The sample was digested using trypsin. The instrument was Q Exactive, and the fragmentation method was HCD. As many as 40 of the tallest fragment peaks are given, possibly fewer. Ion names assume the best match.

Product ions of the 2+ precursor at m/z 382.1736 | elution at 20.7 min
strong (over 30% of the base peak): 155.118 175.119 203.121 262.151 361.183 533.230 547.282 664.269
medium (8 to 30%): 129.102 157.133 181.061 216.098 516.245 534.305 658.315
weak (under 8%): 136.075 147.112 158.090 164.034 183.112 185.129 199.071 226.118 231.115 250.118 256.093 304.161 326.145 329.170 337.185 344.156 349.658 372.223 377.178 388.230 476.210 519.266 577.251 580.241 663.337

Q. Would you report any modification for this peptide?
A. No.

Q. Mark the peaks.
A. 158.090 (y1-NH3); 175.119 (y1); 203.121 (a2); 231.115 (b2); 304.161 (y2); 344.156 (y3-NH3); 361.183 (y3); 476.210 (y4); 533.230 (y5); 664.269 (y6)

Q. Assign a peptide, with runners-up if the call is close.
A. VMGDGER, 99%